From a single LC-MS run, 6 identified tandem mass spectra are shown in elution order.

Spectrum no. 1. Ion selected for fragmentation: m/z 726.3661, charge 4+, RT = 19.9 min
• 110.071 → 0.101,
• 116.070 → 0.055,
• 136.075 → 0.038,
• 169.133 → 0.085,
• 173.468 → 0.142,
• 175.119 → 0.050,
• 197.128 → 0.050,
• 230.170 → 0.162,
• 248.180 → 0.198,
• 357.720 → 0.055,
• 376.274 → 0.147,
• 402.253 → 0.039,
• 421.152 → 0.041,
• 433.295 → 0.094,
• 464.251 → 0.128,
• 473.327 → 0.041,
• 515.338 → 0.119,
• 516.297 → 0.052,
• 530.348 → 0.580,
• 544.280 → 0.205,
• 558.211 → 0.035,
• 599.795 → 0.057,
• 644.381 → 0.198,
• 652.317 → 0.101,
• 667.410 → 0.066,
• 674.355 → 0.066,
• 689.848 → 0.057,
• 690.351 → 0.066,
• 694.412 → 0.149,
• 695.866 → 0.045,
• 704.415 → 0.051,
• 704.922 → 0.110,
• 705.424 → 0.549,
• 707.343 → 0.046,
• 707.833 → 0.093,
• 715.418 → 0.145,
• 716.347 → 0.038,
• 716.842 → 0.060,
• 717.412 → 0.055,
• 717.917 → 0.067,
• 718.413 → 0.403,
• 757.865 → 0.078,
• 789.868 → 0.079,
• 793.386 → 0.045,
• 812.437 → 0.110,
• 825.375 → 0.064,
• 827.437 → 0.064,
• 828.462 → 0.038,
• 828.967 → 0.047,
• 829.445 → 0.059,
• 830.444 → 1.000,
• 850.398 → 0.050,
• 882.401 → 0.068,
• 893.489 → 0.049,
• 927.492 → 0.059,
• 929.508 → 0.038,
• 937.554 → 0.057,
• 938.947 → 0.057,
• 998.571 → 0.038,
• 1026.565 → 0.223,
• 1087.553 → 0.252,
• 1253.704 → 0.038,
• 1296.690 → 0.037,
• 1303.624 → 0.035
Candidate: [+229.1629]-ATIEADPVLNAM[+15.9949]QSEPYC[+57.0215]HPGK[+229.1629] [0.99]
Assignments:
| m/z | ion |
|---|---|
| 376.27 | y1+ |
| 433.30 | y2+ |
| 530.35 | y3+ |
| 667.41 | y4+ |
| 827.44 | y5+ |
| 1087.55 | y7+ |
| 544.28 | y7++ |
| 1303.62 | y9+ |
| 652.32 | y9++ |
| 716.35 | y10++ |
| 789.87 | y11++ |
| 825.38 | y12++ |
| 882.40 | y13++ |
| 938.95 | y14++ |
| 402.25 | b2+ |
| 515.34 | b3+ |
| 644.38 | b4+ |
| 715.42 | b5+ |
| 830.44 | b6+ |
| 927.49 | b7+ |
| 1026.57 | b8+ |
| 599.80 | y8-H2O++ |
| 707.34 | y10-H2O++ |
| 707.83 | y10-NH3++ |
| 757.87 | y11-CH4SO++ |
| 793.39 | y12-CH4SO++ |
| 812.44 | b6-H2O+ |
| 998.57 | a8+ |
| 169.13 | internal PV-CO |
| 197.13 | internal PV |
| 421.15 | internal PYC[+57.0215] |
| 558.21 | internal PYC[+57.0215]H |
| 110.07 | immonium H |
| 136.08 | immonium Y |
| 230.17 | cleaved tag |
| 716.84 | y10++ isotope |

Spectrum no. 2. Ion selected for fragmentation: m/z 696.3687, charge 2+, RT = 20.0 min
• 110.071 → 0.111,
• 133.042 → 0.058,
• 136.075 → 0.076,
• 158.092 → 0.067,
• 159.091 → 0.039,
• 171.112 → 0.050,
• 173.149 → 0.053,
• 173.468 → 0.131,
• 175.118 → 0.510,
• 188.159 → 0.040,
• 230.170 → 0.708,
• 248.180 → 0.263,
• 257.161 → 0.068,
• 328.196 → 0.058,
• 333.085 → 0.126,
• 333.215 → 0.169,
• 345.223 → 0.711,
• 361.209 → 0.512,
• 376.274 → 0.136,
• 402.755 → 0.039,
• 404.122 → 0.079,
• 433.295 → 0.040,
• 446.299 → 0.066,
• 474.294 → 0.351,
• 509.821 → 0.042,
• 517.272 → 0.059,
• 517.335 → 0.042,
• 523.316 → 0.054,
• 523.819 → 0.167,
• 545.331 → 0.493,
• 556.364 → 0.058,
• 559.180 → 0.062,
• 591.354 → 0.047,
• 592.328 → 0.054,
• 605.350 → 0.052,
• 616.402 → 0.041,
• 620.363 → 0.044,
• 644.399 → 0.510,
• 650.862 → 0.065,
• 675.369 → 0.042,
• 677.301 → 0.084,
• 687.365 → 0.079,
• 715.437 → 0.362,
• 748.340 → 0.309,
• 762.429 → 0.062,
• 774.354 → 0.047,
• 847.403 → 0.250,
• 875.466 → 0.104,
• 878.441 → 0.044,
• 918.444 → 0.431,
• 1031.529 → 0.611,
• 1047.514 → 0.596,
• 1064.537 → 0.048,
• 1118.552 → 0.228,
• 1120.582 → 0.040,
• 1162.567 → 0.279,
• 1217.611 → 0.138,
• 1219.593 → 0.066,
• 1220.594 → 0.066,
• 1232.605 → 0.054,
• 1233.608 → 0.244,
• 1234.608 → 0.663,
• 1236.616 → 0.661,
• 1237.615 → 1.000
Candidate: [+229.1629]-MLAVAC[+57.0215]GDAVR [0.99]
Assignments:
| m/z | ion |
|---|---|
| 175.12 | y1+ |
| 345.22 | y3+ |
| 517.27 | y5+ |
| 677.30 | y6+ |
| 748.34 | y7+ |
| 847.40 | y8+ |
| 918.44 | y9+ |
| 1031.53 | y10+ |
| 361.21 | b1+ |
| 474.29 | b2+ |
| 545.33 | b3+ |
| 644.40 | b4+ |
| 715.44 | b5+ |
| 875.47 | b6+ |
| 1047.51 | b8+ |
| 1118.55 | b9+ |
| 1217.61 | b10+ |
| 158.09 | y1-NH3+ |
| 257.16 | y2-NH3+ |
| 328.20 | y3-NH3+ |
| 333.22 | a1+ |
| 446.30 | a2+ |
| 517.34 | a3+ |
| 616.40 | a4+ |
| 687.37 | prec-H2O++ |
| 171.11 | internal AV |
| 333.09 | internal C[+57.0215]GD |
| 404.12 | internal AC[+57.0215]GD |
| 133.04 | immonium C(cam) |
| 230.17 | cleaved tag |

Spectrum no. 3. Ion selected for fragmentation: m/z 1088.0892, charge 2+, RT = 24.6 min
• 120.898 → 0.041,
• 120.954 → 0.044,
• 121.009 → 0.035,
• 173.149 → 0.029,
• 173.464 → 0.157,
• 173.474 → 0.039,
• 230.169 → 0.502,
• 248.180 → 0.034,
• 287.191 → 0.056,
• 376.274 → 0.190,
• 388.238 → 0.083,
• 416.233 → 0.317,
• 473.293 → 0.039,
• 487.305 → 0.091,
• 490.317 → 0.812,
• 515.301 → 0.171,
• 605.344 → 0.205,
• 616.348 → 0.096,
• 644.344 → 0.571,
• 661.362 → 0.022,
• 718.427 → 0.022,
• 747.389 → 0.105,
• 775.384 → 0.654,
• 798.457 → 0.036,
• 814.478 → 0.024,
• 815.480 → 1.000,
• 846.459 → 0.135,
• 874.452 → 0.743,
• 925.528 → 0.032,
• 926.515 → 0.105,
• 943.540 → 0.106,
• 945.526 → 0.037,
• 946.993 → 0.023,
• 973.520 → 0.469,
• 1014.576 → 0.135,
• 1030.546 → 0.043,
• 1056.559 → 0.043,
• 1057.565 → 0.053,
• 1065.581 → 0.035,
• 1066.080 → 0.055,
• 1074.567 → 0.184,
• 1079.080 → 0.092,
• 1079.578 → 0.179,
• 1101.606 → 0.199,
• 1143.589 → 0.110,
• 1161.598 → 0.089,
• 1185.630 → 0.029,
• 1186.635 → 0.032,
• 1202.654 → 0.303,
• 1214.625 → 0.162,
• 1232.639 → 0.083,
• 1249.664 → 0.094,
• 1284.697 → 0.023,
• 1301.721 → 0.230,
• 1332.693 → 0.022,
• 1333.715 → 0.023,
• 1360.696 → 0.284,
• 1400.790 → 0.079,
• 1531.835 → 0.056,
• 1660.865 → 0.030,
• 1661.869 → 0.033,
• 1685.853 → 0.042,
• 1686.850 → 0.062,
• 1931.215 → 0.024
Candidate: [+229.1629]-GEVEMVVTSAQPLDNK[+229.1629] [0.99]
Assignments:
| m/z | ion |
|---|---|
| 376.27 | y1+ |
| 490.32 | y2+ |
| 605.34 | y3+ |
| 718.43 | y4+ |
| 815.48 | y5+ |
| 943.54 | y6+ |
| 1014.58 | y7+ |
| 1101.61 | y8+ |
| 1202.65 | y9+ |
| 1301.72 | y10+ |
| 1400.79 | y11+ |
| 1531.84 | y12+ |
| 1660.87 | y13+ |
| 287.19 | b1+ |
| 416.23 | b2+ |
| 515.30 | b3+ |
| 644.34 | b4+ |
| 775.38 | b5+ |
| 874.45 | b6+ |
| 973.52 | b7+ |
| 1074.57 | b8+ |
| 1161.60 | b9+ |
| 1232.64 | b10+ |
| 1360.70 | b11+ |
| 1685.85 | b14+ |
| 473.29 | y2-NH3+ |
| 798.46 | y5-NH3+ |
| 925.53 | y6-H2O+ |
| 926.52 | y6-NH3+ |
| 1185.63 | y9-NH3+ |
| 1284.70 | y10-NH3+ |
| 1056.56 | b8-H2O+ |
| 1143.59 | b9-H2O+ |
| 1214.63 | b10-H2O+ |
| 388.24 | a2+ |
| 487.31 | a3+ |
| 616.35 | a4+ |
| 747.39 | a5+ |
| 846.46 | a6+ |
| 945.53 | a7+ |
| 1332.69 | a11+ |
| 1079.08 | prec-H2O++ |
| 1079.58 | prec-NH3++ |
| 230.17 | cleaved tag |
| 1057.57 | b8-H2O+ isotope |
| 1186.64 | y9-NH3+ isotope |
| 1661.87 | y13+ isotope |
| 1686.85 | b14+ isotope |

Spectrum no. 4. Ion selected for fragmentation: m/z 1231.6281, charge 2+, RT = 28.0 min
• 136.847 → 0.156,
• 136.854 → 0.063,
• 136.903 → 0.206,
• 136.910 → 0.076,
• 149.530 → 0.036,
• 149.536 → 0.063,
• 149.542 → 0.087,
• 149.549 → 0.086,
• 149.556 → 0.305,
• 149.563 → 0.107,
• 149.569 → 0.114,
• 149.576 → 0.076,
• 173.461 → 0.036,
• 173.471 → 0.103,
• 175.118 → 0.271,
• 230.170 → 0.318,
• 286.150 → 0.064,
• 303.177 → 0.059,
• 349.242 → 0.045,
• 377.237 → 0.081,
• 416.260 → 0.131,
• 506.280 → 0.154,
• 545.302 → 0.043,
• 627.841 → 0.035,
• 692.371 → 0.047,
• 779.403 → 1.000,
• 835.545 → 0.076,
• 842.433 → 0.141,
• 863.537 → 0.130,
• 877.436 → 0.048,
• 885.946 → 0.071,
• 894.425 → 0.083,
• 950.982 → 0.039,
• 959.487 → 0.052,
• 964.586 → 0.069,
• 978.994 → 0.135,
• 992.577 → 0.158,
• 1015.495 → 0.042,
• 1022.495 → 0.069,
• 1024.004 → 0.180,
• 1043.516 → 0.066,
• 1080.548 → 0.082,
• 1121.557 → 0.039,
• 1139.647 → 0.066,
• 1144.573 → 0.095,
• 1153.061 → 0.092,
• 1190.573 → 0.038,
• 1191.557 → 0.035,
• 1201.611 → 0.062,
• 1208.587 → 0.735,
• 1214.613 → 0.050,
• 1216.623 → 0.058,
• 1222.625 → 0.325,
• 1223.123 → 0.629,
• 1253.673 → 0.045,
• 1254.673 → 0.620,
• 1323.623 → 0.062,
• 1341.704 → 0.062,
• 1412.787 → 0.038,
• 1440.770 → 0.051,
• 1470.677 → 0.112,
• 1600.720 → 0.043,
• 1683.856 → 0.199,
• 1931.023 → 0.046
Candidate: [+229.1629]-FEK[+229.1629]EFDSVQDSFELQR [0.99]
Assignments:
| m/z | ion |
|---|---|
| 175.12 | y1+ |
| 303.18 | y2+ |
| 416.26 | y3+ |
| 545.30 | y4+ |
| 692.37 | y5+ |
| 779.40 | y6+ |
| 894.43 | y7+ |
| 1022.50 | y8+ |
| 1121.56 | y9+ |
| 1208.59 | y10+ |
| 1323.62 | y11+ |
| 1470.68 | y12+ |
| 978.99 | y14++ |
| 1043.52 | y15++ |
| 377.24 | b1+ |
| 506.28 | b2+ |
| 863.54 | b3+ |
| 992.58 | b4+ |
| 1139.65 | b5+ |
| 1254.67 | b6+ |
| 1341.70 | b7+ |
| 1440.77 | b8+ |
| 1683.86 | b10+ |
| 842.43 | b10++ |
| 885.95 | b11++ |
| 959.49 | b12++ |
| 1024.00 | b13++ |
| 1080.55 | b14++ |
| 1144.57 | b15++ |
| 286.15 | y2-NH3+ |
| 1190.57 | y10-H2O+ |
| 1191.56 | y10-NH3+ |
| 877.44 | b11-NH3++ |
| 1015.50 | b13-NH3++ |
| 349.24 | a1+ |
| 835.55 | a3+ |
| 964.59 | a4+ |
| 1412.79 | a8+ |
| 1222.63 | prec-H2O++ |
| 1223.12 | prec-NH3++ |
| 230.17 | cleaved tag |

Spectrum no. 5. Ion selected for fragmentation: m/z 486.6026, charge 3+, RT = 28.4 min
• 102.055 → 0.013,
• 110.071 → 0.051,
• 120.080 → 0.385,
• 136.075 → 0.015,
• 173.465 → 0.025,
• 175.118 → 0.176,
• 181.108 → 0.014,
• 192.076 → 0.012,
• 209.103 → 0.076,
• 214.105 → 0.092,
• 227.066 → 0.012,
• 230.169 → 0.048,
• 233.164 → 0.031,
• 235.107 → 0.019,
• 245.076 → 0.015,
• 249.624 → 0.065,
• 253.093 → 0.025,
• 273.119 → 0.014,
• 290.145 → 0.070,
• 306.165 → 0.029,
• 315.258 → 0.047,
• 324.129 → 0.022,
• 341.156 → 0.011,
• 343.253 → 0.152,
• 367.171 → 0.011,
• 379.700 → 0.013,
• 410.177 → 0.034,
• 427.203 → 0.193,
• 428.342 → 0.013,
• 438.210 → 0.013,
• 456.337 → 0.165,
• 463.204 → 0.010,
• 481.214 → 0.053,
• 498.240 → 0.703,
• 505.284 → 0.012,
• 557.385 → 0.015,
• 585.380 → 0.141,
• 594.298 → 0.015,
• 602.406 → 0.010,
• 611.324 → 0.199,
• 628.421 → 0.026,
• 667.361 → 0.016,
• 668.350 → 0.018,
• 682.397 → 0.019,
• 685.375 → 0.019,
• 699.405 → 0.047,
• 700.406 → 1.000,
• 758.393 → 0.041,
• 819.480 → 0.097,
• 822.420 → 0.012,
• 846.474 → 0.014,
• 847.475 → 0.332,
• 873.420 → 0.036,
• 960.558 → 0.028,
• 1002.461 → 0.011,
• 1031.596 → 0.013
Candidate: [+229.1629]-IIEDFIAHDR [0.99]
Assignments:
| m/z | ion |
|---|---|
| 175.12 | y1+ |
| 290.15 | y2+ |
| 427.20 | y3+ |
| 214.11 | y3++ |
| 498.24 | y4+ |
| 249.62 | y4++ |
| 611.32 | y5+ |
| 306.17 | y5++ |
| 758.39 | y6+ |
| 379.70 | y6++ |
| 873.42 | y7+ |
| 1002.46 | y8+ |
| 343.25 | b1+ |
| 456.34 | b2+ |
| 585.38 | b3+ |
| 700.41 | b4+ |
| 847.48 | b5+ |
| 960.56 | b6+ |
| 1031.60 | b7+ |
| 273.12 | y2-NH3+ |
| 410.18 | y3-NH3+ |
| 481.21 | y4-NH3+ |
| 594.30 | y5-NH3+ |
| 682.40 | b4-H2O+ |
| 315.26 | a1+ |
| 428.34 | a2+ |
| 557.39 | a3+ |
| 819.48 | a5+ |
| 181.11 | internal AH-CO |
| 209.10 | internal AH |
| 227.07 | internal ED-H2O |
| 245.08 | internal ED |
| 253.09 | internal HD |
| 324.13 | internal AHD |
| 102.06 | immonium E |
| 110.07 | immonium H |
| 120.08 | immonium F |
| 230.17 | cleaved tag |

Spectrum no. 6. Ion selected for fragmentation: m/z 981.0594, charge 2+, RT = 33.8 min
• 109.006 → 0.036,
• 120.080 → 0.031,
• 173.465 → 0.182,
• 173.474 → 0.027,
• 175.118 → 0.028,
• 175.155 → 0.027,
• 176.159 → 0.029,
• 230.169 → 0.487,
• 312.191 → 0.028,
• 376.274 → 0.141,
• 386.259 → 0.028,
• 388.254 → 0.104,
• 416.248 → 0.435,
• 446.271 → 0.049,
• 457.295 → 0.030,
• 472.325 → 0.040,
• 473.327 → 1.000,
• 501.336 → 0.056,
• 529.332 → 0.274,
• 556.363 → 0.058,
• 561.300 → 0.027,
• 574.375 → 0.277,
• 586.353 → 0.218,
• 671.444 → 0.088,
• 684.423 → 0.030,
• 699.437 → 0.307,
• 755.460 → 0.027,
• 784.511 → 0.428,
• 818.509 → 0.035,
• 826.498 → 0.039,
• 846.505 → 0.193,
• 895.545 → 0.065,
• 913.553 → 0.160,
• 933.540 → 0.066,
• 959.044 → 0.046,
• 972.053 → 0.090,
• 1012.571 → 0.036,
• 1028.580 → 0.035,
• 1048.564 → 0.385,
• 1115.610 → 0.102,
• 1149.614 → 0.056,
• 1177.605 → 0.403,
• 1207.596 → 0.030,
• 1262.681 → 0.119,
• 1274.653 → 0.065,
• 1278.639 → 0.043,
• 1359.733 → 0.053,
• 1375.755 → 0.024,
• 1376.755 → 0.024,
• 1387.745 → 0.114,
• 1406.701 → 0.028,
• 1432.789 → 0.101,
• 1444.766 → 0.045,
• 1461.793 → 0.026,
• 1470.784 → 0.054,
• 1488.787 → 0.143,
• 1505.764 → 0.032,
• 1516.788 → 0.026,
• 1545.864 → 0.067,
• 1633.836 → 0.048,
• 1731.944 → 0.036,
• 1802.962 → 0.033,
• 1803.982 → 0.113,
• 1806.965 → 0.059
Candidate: [+229.1629]-WIGLFSDEPITPK[+229.1629] [0.99]
Assignments:
| m/z | ion |
|---|---|
| 376.27 | y1+ |
| 473.33 | y2+ |
| 574.38 | y3+ |
| 784.51 | y5+ |
| 913.55 | y6+ |
| 1028.58 | y7+ |
| 1115.61 | y8+ |
| 1262.68 | y9+ |
| 1375.76 | y10+ |
| 1432.79 | y11+ |
| 1545.86 | y12+ |
| 416.25 | b1+ |
| 529.33 | b2+ |
| 586.35 | b3+ |
| 699.44 | b4+ |
| 846.51 | b5+ |
| 933.54 | b6+ |
| 1048.56 | b7+ |
| 1177.61 | b8+ |
| 1274.65 | b9+ |
| 1387.75 | b10+ |
| 1488.79 | b11+ |
| 556.36 | y3-H2O+ |
| 895.55 | y6-H2O+ |
| 1470.78 | b11-H2O+ |
| 388.25 | a1+ |
| 501.34 | a2+ |
| 671.44 | a4+ |
| 818.51 | a5+ |
| 1149.61 | a8+ |
| 972.05 | prec-H2O++ |
| 312.19 | internal PIT |
| 120.08 | immonium F |
| 230.17 | cleaved tag |
| 1376.76 | y10+ isotope |
Further peaks fit a co-eluting peptide: [+229.1629]-VGAVQAAWIFEDASLR, charge 2, m/z 981.53; its peaks: y1+ 175.12, b2+ 386.26, y4+ 446.27, b3+ 457.30, y5+ 561.30, b5+ 684.42, b6+ 755.46, b7+ 826.50, b8+ 1012.57, y11+ 1278.64, y12+ 1406.70, y13+ 1505.76, b12+ 1516.79, y15+ 1633.84

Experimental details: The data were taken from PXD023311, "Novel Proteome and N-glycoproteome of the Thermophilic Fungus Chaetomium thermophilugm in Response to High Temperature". Sample: Thermochaetoides thermophila. The sample: strain: CGMCC 3.17990; material: mycelium; medium: CCM medium; time: 3 days growth; temperature: 30, 50 and 55 °C mixed in one TMT set; fraction: 12. Digest: trypsin. Fragment spectra were generated by HCD and measured on Q Exactive Plus.